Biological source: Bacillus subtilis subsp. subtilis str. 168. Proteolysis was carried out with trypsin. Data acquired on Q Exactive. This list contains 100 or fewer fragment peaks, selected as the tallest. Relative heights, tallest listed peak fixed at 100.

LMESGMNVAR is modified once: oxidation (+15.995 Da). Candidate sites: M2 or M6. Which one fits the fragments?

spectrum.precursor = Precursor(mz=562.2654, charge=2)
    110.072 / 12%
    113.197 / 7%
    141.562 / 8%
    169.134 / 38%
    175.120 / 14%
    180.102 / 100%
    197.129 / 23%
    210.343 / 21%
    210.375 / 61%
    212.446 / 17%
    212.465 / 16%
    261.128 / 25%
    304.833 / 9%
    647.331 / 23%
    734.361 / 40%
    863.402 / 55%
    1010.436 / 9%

What is seen for b2 at 261.128, y7 at 734.361 and y8 at 863.402 fits M2 and does not fit M6. The answer is M2, corresponding to LM(ox)ESGMNVAR.

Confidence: confident, 99%
Marked peaks: 863.402 y8, 734.361 y7, 261.128 b2, 197.129 b2-CH4SO, 647.331 y6, 175.120 y1, 1010.436 y9